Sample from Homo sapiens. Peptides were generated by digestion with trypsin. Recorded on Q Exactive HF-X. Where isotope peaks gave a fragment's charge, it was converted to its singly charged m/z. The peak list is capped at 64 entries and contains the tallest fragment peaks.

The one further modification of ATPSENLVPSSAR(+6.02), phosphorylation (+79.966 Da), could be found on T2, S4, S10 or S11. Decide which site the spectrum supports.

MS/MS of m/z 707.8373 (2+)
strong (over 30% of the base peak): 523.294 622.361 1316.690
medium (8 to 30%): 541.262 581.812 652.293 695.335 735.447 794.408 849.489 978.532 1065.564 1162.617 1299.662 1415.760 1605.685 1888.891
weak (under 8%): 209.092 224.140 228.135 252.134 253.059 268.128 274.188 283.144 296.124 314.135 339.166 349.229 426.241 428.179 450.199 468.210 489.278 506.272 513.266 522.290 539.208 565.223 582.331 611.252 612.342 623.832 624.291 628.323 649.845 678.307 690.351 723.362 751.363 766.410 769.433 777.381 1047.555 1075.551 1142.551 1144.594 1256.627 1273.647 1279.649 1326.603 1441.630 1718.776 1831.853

With the modification at T2, the peptide reads AT(+79.97)PSENLVPSSAR(+6.02). The observation of b2 at 253.059, y11^2 at 581.812 and y11 at 1162.617 is consistent with T2 and inconsistent with S4. The ions y5 at 523.294, y6 at 622.361 and y8 at 849.489 fit T2 and not S10. Agreement with y5 at 523.294, y6 at 622.361 and y8 at 849.489 is found for T2 but not for S11.

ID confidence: confident, 99%
Ion assignments: 228.135 NL internal | 252.134 b3-H3PO4 | 253.059 b2 | 296.124 PSE-H2O internal | 314.135 PSE internal | 339.166 b4-H3PO4 | 426.241 y4 | 428.179 PSEN internal | 468.210 b5-H3PO4 | 506.272 y5-NH3 | 523.294 y5 | 541.262 PSENL internal | 581.812 y11^2 | 622.361 y6 | 695.335 b7-H3PO4 | 735.447 y7 | 794.408 b8-H3PO4 | 849.489 y8 | 978.532 y9 | 1047.555 y10-H2O | 1065.564 y10 | 1162.617 y11 | 1326.603 y12-NH3